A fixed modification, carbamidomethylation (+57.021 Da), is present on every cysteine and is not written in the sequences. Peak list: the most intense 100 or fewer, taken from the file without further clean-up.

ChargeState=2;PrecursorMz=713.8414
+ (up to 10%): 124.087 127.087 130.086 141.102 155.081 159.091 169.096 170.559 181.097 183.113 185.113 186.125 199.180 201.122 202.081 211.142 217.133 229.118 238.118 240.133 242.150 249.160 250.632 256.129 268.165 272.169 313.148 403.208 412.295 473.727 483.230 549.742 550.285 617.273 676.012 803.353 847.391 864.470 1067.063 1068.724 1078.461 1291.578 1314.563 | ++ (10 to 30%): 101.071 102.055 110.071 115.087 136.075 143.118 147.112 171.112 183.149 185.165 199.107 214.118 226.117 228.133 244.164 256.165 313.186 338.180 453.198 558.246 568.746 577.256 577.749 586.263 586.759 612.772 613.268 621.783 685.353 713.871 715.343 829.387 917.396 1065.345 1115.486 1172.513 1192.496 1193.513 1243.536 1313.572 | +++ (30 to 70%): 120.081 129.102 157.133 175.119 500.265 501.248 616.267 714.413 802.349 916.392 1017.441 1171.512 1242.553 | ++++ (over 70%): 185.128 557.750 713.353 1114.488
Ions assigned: internal GP-CO 127.087 | imm. Y 136.075 | internal GP 155.081 | a2 157.133 | imm. W 159.091 | internal PT-CO 171.112 | y1 175.119 | internal PT-H2O 181.097 | b2 185.128 | internal PT 199.107 | internal AGP 226.117 | internal GPT-H2O 238.118 | internal GPT 256.129 | b3 256.165 | internal PTN 313.148 | b4 313.186 | y2 338.180 | y3-H2O 483.230 | y3 501.248 | y8++ 557.750 | y8++ 13C 558.246 | y9-H2O++ 577.256 | y9-NH3++ 577.749 | y9++ 586.263 | y10-H2O++ 612.772 | y10-NH3++ 613.268 | y4 616.267 | y4 13C 617.273 | y10++ 621.783 | y5 802.349 | y5 13C 803.353 | y6 916.392 | y6 13C 917.396 | y7 1017.441 | y8 1114.488 | y8 13C 1115.486 | y9 1171.512 | y9 13C 1172.513 | y10 1242.553 | y11 1313.572
Candidate peptides:
#1 IAAGPTNWDYYR - very strong
Formula: C66H91N17O19
Theoretical neutral mass: 1425.6677 Da
Precursor error: +0.4 ppm
Intensity explained: 57%
Cleavages seen: 11 of 11
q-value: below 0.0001
Protein's organism: Marchantia polymorpha
Measured neutral mass: 1425.668 Da

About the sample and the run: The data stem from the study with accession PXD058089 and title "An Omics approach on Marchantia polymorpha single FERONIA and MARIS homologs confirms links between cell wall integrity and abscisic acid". Sampled organism(s): Marchantia polymorpha. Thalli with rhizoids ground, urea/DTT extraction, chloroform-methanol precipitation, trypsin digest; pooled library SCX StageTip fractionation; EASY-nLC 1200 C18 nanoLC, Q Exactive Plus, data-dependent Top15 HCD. The peptides come from proteins digested with trypsin. The peptide ions were fragmented by HCD; the mass spectrometer was Q Exactive Plus.